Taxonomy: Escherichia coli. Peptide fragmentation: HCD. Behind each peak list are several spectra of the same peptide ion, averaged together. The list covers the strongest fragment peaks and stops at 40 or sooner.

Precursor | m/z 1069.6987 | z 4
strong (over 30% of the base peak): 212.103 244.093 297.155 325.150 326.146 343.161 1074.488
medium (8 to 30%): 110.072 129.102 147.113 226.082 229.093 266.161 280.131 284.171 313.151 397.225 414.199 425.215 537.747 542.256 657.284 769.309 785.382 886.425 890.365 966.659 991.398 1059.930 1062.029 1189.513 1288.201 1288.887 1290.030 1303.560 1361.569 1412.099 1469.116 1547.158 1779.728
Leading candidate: ENVAPNN[Deamidated]VDNN[Deamidated]GVNTGSGGTMLHSDGSSMNNDGMTKDEEHK
Confidence: long shot
Close rivals: ENVAPN[Deamidated]NVDNN[Deamidated]GVNTGSGGTMLHSDGSSMNNDGMTKDEEHK [long shot]; ENVAPNNVDN[Deamidated]N[Deamidated]GVNTGSGGTMLHSDGSSMNNDGMTKDEEHK [long shot]; ENVAPNNVDNN[Deamidated]GVN[Deamidated]TGSGGTMLHSDGSSMNNDGMTKDEEHK [long shot]
Peak assignments (first sequence):
mz,ion
110.072,Imm-H
129.102,y1-H2O
147.113,y1
212.103,internal-PN
226.082,b2-H2O
229.093,internal-NN
244.093,b2
266.161,y2-H2O
284.171,y2
325.150,b3-H2O
343.161,b3
414.199,b4
537.747,y9++
542.256,y4
657.284,y5
785.382,y6
886.425,y7
890.365,y16++
991.398,y18++
1059.930,y19++
1074.488,y9
1189.513,y10
1288.201,y37+++
1303.560,y11
1361.569,y26++
1412.099,y27++
1469.116,y28++
1547.158,y30++
1779.728,y16